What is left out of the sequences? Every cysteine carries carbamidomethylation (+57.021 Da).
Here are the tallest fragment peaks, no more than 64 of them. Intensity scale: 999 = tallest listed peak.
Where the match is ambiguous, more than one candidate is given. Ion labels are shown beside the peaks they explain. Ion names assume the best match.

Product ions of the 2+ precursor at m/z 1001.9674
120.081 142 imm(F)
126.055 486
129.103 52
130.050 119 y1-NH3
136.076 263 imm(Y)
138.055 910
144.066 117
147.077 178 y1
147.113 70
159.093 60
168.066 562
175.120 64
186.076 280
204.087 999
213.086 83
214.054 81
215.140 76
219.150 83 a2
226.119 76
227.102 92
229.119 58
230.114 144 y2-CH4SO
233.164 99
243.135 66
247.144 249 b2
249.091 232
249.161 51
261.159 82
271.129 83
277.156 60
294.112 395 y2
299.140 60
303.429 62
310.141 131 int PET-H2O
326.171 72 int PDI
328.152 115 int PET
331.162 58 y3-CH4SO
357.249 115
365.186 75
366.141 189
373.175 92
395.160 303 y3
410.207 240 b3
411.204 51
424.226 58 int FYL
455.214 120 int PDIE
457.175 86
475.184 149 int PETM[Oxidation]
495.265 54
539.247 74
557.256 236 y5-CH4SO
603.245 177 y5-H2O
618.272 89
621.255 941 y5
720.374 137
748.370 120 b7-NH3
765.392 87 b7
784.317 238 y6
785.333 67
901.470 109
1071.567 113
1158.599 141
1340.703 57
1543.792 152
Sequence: VFYLAGNPDIEYPETM[Oxidation]Q - 90%
Formula: C91H131N19O30S; Precursor error: +8.6 ppm; Intensity explained: 42%; Backbone bonds with an ion: 8 of 16; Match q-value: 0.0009; Peptide ends: one end was not made by the enzyme

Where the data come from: Protein digestion was performed with trypsin. Dissociation method: HCD.